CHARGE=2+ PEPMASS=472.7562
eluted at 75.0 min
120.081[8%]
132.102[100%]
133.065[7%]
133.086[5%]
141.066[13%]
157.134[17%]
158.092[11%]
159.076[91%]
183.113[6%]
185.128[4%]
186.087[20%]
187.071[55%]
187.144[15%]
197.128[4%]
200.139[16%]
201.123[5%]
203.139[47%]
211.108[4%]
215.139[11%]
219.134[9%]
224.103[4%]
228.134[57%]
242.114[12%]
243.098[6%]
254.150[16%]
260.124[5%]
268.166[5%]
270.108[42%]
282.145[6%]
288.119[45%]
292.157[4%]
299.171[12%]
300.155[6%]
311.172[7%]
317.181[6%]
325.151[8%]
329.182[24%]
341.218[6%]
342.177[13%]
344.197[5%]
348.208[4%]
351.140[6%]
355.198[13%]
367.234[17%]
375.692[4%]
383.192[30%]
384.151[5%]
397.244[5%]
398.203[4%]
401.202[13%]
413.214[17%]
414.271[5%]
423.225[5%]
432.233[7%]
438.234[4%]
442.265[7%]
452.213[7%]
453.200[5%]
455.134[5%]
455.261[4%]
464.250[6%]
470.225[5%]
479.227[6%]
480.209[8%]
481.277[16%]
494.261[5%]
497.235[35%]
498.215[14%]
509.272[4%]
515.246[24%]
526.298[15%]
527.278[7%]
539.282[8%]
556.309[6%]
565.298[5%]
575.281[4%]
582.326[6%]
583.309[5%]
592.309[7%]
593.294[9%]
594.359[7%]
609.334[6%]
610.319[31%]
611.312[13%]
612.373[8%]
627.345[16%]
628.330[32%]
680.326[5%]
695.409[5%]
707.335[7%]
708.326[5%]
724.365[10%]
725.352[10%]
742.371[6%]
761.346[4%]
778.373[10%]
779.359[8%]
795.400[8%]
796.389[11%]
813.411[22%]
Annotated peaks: 132.102: y1 +I; 203.139: y2 +A; 317.181: y3 +N; 187.071: b2 +DA; 288.119: b3 +T; 401.202: b4 +L; 515.246: b5 +N; 628.330: b6 +L; 742.371: b7 +N; 813.411: b8 +A; 185.128: y2-H2O; 299.171: y3-H2O; 300.155: y3-NH3; 527.278: y5-NH3; 270.108: b3-H2O; 383.192: b4-H2O; 497.235: b5-H2O; 498.215: b5-NH3; 610.319: b6-H2O; 724.365: b7-H2O; 725.352: b7-NH3; 795.400: b8-H2O; 796.389: b8-NH3; 159.076: a2; 260.124: a3; 158.092: internal NA-CO; 186.087: internal NA; 187.144: internal TL-CO; 197.128: internal TL-H2O; 200.139: internal LN-CO; 215.139: internal TL; 228.134: internal LN; 311.172: internal TLN-H2O; 329.182: internal TLN; 341.218: internal LNL; 342.177: internal NLN; 413.214: internal NLNA; 442.265: internal TLNL; 455.261: internal LNLN
Possible peptides: {"DATLNLNAI": "75%", "EASINLNAI": "20%"}
More than one sequence is compatible with the scan.

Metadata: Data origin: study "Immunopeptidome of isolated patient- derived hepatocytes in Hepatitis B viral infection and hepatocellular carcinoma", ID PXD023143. The biological source of the sample is Homo sapiens. Recorded for this sample: extract: HLA-I bound peptides (immunoprecipitation). The peptides under study were measured in the absence of a protease digestion step. Data were collected with HCD fragmentation on Orbitrap Fusion Lumos.